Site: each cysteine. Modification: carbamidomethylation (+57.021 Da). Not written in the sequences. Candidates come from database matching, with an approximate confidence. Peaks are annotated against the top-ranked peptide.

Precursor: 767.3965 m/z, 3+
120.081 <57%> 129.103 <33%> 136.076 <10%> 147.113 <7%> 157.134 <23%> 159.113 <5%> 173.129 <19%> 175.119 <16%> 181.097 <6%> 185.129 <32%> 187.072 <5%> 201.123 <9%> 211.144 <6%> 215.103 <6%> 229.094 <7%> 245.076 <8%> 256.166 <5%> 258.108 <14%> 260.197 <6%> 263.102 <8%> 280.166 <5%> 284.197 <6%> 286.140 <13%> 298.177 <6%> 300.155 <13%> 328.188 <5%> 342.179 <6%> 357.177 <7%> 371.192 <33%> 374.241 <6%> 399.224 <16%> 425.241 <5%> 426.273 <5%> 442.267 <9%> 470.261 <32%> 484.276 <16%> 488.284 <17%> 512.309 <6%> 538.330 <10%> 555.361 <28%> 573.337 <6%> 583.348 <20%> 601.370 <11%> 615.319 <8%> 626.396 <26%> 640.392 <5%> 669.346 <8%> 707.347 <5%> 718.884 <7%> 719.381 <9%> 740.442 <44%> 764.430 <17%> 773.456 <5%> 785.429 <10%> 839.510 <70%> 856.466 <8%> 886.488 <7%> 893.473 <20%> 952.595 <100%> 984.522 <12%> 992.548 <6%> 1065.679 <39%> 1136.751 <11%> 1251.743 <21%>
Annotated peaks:
- 120.081: Imm-F
- 129.103: y1-H2O
- 626.396: b6
- 893.473: y7
- 173.129: a2
- 764.430: y6
- 488.284: y4
- 601.370: y5
- 136.076: Imm-Y
- 201.123: b2
- 147.113: y1
- 298.177: internal PTV
- 992.548: y8
- 260.197: y2
- 342.179: internal LNN
- 374.241: y3
- 773.456: b7
- 426.273: b4
- 280.166: internal PTV-H2O
Top hit: SIKPTVFFDEGSVEYLNNLK
Reliability: almost certain
Runners-up: nothing close
Formula: C106H162N24O33
Monoisotopic mass: 2299.1736 Da
Explained intensity: 27%
Bonds covered: 12 of 19
Termini: one end was not made by the enzyme
Order not shown by the fragments: S1-I2, K3-P4, T5-V6, F8-S12

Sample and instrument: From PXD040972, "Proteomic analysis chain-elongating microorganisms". Sample details: organism: Clostridium kluyveri-dominated enrichment culture; material: cell pellet; medium: mineral medium. The sample was digested using trypsin. Fragment spectra were generated by HCD and measured on Q Exactive.